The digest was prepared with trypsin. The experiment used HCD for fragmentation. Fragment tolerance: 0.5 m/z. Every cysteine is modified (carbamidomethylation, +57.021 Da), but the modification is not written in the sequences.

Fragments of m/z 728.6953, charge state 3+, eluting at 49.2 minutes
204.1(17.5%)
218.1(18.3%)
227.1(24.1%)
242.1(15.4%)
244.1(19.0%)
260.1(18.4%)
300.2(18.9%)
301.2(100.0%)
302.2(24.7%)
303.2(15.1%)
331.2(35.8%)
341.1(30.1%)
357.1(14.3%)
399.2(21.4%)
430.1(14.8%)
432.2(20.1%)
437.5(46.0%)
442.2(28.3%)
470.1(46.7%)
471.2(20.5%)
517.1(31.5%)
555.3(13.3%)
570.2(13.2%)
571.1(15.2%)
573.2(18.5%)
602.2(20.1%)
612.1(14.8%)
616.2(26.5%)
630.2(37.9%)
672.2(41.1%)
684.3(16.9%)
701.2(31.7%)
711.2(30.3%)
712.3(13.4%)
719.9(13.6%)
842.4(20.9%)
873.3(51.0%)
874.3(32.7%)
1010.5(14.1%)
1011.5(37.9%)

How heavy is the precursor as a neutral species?
2183.064 Da, where the mass equals 3 times (m/z − 1.00728).

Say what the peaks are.
204.1 is y2; 301.2 is y3; 432.2 is y4; 873.3 is y9; 672.2 is y13(2+); 331.2 is b3; 517.1 is b5; 630.2 is b6; 842.4 is b8; 612.1 is b6-H2O; 1010.5 is b20-H2O(2+); 602.2 is a6; 874.3 is y9 iso1

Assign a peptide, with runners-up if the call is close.
1. CGIGEIVIPENEPGSSIMPGK (confidence 99%)

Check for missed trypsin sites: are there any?
There are none.

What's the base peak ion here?
Peak m/z 301.2 -> y3: the last 3 residues (PGK), charge 1+.

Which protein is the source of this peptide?
Fumarate hydratase class II (fumC, P07343), residues 302 to 322.